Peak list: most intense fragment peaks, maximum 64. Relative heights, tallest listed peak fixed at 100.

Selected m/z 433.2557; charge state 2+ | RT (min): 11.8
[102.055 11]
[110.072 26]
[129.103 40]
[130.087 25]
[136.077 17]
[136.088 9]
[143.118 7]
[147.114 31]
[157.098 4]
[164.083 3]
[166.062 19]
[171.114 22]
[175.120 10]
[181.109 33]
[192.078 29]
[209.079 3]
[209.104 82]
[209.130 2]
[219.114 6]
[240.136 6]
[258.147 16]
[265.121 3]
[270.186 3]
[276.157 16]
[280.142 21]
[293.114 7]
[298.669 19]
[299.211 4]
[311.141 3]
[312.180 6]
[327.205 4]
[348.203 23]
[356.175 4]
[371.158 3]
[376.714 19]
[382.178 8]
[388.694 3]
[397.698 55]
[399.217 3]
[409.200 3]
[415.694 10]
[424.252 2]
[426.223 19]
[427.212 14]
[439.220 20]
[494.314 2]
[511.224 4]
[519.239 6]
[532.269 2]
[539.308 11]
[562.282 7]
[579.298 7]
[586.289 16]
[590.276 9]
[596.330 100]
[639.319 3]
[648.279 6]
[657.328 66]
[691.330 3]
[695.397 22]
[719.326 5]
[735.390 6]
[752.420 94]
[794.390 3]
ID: IGVGINHR (prob. 99%)
Modified residues: none
Explained intensity: 39%
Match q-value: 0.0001
Source protein: Flavin reductase family protein (C3Y92_15265, A0A4P6HMQ8)
Neutral mass: 864.497 Da
Annotation:
mz,ion
175.120,y1
312.180,y2
426.223,y3
539.308,y4
596.330,y5
298.669,y5(2+)
695.397,y6
348.203,y6(2+)
752.420,y7
376.714,y7(2+)
171.114,b2
270.186,b3
327.205,b4
409.200,y3-NH3
579.298,y5-NH3
735.390,y7-NH3
143.118,a2
299.211,a4
424.252,p-H2O(2+)
110.072,immonium H
Likely interfering peptide: AHAFYEK [z=2] - y1 147.114, b2 209.104, y2 276.157, b3 280.142, b4 427.212, y3 439.220, y4 586.289, b5 590.276, y5 657.328, y6 794.390

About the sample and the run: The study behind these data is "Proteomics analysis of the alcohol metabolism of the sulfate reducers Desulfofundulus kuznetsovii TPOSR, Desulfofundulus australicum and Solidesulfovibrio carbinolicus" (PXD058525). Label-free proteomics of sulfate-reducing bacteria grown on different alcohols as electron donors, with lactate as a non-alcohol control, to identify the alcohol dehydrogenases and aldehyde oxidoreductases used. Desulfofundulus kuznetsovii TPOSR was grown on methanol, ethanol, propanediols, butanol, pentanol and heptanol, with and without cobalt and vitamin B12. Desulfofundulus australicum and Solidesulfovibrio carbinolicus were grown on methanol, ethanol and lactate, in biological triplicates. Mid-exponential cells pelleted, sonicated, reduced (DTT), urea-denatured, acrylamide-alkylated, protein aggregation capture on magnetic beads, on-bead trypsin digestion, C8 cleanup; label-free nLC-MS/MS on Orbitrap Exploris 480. Proteolysis: trypsin. Instrument: Orbitrap Exploris 480, HCD.